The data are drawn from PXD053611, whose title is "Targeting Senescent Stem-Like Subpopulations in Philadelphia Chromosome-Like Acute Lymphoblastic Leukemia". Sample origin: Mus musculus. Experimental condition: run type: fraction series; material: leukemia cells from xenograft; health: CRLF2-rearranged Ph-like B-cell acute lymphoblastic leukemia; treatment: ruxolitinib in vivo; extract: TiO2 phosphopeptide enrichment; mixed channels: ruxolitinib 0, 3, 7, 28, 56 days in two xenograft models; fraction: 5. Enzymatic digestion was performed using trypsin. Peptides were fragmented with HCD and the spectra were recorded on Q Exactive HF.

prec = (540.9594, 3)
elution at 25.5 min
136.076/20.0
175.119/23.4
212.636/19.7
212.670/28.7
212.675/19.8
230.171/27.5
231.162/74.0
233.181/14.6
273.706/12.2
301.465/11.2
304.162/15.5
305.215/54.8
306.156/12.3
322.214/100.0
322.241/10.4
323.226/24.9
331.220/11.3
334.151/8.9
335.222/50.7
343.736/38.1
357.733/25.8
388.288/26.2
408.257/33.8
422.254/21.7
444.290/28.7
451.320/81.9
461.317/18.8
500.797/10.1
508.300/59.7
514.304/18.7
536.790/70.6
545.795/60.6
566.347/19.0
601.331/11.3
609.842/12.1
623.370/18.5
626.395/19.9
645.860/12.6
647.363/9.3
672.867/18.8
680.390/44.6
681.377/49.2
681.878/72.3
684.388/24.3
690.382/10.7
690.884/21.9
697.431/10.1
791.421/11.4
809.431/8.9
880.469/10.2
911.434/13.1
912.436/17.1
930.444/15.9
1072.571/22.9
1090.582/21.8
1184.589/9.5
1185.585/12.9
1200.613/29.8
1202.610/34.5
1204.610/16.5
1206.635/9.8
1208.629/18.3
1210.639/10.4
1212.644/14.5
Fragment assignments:
y1 +K[TMTpro]: 451.320
y2 +D: 566.347
y3 +G: 623.370
y4 +G: 680.390
y5 +E: 809.431
y6 +A: 880.469
b1 +[TMTpro]-R: 461.317
b1++: 231.162
y5-H2O: 791.421
b3-H3PO4++: 322.214
b4-H3PO4++: 357.733
b5-H3PO4++: 422.254
b8-H3PO4: 1072.571
b8-H3PO4++: 536.790
precursor-H3PO4+++: 508.300
tag ion: 305.215
Top hit: [TMTpro]-RLS[Phospho]AEGGDK[TMTpro], 0.99
Chemical formula: C53[13C]14H116N15[15N]4O24P
Error: +2.1 ppm
Protein's organism: Mus musculus